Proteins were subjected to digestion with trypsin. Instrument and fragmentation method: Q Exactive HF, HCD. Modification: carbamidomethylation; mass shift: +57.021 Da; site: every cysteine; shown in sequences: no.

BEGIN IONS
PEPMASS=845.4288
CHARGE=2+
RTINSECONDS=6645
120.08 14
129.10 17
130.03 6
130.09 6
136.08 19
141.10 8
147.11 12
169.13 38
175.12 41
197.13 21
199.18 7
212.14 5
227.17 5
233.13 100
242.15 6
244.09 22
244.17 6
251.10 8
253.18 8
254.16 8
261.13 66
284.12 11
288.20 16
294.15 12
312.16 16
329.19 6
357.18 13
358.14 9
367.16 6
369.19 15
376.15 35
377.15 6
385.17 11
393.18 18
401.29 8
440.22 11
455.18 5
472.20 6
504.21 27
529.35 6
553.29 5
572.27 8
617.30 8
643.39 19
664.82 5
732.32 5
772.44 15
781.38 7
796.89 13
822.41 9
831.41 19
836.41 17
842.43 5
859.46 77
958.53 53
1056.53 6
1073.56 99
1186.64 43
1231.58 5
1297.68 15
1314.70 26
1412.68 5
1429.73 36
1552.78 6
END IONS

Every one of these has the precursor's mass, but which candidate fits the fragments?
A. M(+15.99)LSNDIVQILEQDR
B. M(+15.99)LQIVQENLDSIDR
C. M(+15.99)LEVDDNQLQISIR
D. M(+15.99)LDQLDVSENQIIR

D, sequence M(+15.99)LDQLDVSENQIIR.

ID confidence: very strong, 99%
Annotation: 175.12: y1 | 288.20: y2 | 401.29: y3 | 529.35: y4 | 643.39: y5 | 772.44: y6 | 859.46: y7 | 958.53: y8 | 1073.56: y9 | 1186.64: y10 | 1314.70: y11 | 1429.73: y12 | 261.13: b2 | 376.15: b3 | 504.21: b4 | 617.30: b5 | 732.32: b6 | 842.43: y7-NH3 | 1056.53: y9-NH3 | 1297.68: y11-NH3 | 197.13: b2-CH4SO | 312.16: b3-CH4SO | 440.22: b4-CH4SO | 233.13: a2 | 199.18: II-CO internal | 227.17: II internal | 242.15: QL internal | 244.09: DQ internal | 357.18: LDQ internal